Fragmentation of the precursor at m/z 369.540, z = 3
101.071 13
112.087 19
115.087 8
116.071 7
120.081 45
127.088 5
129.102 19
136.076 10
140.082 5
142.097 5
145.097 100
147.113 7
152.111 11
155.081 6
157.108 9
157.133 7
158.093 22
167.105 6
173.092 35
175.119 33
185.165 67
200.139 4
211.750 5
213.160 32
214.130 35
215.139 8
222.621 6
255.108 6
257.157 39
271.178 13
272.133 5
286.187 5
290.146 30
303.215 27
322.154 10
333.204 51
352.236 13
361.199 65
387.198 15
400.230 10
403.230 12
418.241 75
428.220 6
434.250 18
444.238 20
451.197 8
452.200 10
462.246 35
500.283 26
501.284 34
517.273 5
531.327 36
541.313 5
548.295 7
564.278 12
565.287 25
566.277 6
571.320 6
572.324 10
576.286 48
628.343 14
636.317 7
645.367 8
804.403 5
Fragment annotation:
101.071 → a2
112.087 → Imm-R-NH3
129.102 → y1-H2O
147.113 → y1
152.111 → y2^2
286.187 → y2-NH3
303.215 → y2
400.230 → y3-H2O
418.241 → y3
531.327 → y4
548.295 → a6
576.286 → b6
804.403 → b8
Putative peptide: GANHPVIDRK
Conf.: strong, 90%
PTMs: none; Chemical formula: C47H79N17O14; Share of listed intensity explained: 22%

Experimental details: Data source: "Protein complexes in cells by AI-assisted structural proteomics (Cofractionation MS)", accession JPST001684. The sample derives from Bacillus subtilis subsp. subtilis str. 168. Recorded for this sample: strain: 168. Proteolysis: trypsin. Tandem mass spectra were obtained on Q Exactive.